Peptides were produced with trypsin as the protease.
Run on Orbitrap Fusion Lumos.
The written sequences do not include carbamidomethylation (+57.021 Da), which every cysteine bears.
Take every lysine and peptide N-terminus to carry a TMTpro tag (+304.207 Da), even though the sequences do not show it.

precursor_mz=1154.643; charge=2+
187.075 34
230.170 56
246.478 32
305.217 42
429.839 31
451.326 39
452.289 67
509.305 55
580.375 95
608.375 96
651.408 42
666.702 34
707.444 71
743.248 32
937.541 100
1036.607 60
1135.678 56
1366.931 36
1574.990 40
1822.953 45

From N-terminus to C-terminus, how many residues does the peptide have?
15 residues.

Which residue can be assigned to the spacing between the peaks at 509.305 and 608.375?
The spacing of 99.070 matches valine (V), whose residue mass is 99.068.

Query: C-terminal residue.
K = lysine.

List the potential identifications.
- FGVVTEVVMIYDAEK (prob. 0.99)

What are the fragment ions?
* 305.217 = cleaved tag
* 451.326 = y1
* 452.289 = b1
* 509.305 = b2
* 580.375 = a3
* 608.375 = b3
* 651.408 = y3
* 707.444 = b4
* 937.541 = b6
* 1036.607 = b7
* 1135.678 = b8

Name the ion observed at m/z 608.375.
Identity of m/z 608.375: b3 - the first 3 residues (FGV), charge 1+.

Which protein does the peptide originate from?
DAZ-associated protein 1 (Dazap1, Q9JII5), residues 136 to 150.

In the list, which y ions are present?
y1 and y3.

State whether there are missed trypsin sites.
No missed sites.